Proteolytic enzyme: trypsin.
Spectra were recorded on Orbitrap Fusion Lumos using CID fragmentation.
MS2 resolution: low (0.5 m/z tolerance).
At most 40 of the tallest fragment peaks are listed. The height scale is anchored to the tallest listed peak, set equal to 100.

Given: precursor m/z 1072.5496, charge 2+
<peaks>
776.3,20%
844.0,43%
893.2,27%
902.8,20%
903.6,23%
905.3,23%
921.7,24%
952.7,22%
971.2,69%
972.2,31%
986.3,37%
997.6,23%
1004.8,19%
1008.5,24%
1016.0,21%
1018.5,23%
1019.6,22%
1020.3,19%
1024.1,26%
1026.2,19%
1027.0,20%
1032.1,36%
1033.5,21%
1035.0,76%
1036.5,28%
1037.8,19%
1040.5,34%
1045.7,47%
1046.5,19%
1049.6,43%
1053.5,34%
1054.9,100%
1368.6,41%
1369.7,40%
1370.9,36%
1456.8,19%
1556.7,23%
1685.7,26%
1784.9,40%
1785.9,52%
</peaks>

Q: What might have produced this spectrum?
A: LM(+15.99)PLLRQEELESTEVGVQG
Est. probability: 0.90
Close rivals: LMP(+15.99)LLRQEELESTEVGVQG (prob. 0.10)
The doubt is over which residue is modified.

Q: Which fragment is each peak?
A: 776.3 is y8 | 905.3 is y9 | 1018.5 is y10 | 1016.0 is y18^2 | 997.6 is b8 | 1368.6 is b11 | 1556.7 is b13 | 1685.7 is b14 | 1784.9 is b15 | 893.2 is b15^2 | 921.7 is b16^2 | 971.2 is b17^2 | 1035.0 is b18^2 | 1369.7 is b11 isotope | 1785.9 is b15 isotope

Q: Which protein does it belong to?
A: EH domain-containing protein 2 (EHD2, Q9NZN4, Homo sapiens), residues 393 to 411.

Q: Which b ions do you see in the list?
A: b8, b11, b13, b14, b15, b16, b17 and b18.

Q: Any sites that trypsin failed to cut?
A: Missed after R6; count 1.